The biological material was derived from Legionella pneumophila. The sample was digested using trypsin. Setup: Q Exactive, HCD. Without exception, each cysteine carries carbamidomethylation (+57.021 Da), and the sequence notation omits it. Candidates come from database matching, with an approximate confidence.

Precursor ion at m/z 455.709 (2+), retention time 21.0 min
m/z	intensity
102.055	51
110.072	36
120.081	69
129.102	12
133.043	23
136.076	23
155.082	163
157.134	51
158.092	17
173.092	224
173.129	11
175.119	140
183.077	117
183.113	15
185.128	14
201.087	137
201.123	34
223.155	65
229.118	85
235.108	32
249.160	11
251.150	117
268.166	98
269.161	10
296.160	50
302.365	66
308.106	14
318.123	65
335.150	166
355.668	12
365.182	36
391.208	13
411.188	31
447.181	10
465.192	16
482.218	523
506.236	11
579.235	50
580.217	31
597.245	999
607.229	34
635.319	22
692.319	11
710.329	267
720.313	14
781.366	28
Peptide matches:
- EAIDFCR (secure)
Modified residues: only the fixed ones
Calculated monoisotopic mass: 909.4015 Da
Backbone bonds with an ion: 6 of 6
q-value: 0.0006
Order not shown by the fragments: none
Identified fragments: a1+ at 102.055 | immonium F at 120.081 | immonium C(cam) at 133.043 | internal AI-CO at 157.134 | y1-NH3+ at 158.092 | a2+ at 173.092 | y1+ at 175.119 | b2-H2O+ at 183.077 | internal AI at 185.128 | b2+ at 201.087 | internal ID-CO at 201.123 | internal ID at 229.118 | b3-H2O+ at 296.160 | internal FC at 308.106 | y2-NH3+ at 318.123 | y2+ at 335.150 | y5++ at 355.668 | b4-H2O+ at 411.188 | y3-NH3+ at 465.192 | y3+ at 482.218 | y4-H2O+ at 579.235 | y4-NH3+ at 580.217 | y4+ at 597.245 | y5-H2O+ at 692.319 | y5+ at 710.329 | y6+ at 781.366